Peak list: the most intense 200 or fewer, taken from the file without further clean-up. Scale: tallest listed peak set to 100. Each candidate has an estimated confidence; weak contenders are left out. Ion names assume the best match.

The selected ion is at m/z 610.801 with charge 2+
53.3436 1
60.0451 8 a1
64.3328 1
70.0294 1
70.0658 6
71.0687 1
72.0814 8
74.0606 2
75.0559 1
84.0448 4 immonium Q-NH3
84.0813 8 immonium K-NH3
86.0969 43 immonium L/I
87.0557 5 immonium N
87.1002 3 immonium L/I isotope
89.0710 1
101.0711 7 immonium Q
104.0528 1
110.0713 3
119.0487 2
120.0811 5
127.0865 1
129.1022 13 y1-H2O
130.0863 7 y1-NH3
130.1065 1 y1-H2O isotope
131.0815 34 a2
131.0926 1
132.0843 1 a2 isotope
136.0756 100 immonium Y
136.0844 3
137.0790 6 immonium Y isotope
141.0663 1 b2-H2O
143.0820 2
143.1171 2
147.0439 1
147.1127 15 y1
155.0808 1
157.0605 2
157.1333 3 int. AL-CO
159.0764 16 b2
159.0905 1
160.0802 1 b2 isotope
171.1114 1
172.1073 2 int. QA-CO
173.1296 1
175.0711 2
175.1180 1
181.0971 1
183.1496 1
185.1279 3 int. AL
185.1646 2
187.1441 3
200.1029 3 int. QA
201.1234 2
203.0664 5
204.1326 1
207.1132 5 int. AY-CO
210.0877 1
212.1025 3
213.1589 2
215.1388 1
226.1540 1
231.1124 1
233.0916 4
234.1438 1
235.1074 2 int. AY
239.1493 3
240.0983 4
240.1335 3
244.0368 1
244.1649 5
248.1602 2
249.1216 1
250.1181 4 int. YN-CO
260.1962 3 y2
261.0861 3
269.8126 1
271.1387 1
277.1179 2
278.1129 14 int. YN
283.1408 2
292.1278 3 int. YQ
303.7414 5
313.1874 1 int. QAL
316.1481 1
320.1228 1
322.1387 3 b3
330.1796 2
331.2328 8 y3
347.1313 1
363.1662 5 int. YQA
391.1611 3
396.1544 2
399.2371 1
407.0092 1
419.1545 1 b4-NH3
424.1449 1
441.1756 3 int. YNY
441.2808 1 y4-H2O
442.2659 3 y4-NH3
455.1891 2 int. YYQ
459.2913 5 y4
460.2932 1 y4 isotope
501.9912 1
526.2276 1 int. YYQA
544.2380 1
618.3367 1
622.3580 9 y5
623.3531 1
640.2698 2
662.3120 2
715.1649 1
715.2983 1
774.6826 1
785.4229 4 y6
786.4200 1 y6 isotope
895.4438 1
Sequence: SAYNYYQALK
Assignment confidence: almost certain, 99%
Molecular formula: C57H81N13O17
Calculated monoisotopic mass: 1219.5873 Da
Matched intensity: 72%
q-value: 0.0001
Source protein: D-alanine--D-alanine ligase (ddl, A0A3F3HAI6)
Protein positions: 23-32
Organism: Fructobacillus tropaeoli
Order not fixed by the main ion series: S1-A2

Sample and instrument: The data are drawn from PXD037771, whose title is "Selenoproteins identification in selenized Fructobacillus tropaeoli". The sample analysed here came from Fructobacillus tropaeoli. Recorded for this sample: strain: CRL 2034; material: cell-free extract; medium: MRSf; time: 24 h growth; extract: size-exclusion chromatography selenium peak fraction, trypsin digest. Proteolytic enzyme: trypsin. Spectra were acquired by HCD fragmentation; the instrument was Q Exactive HF.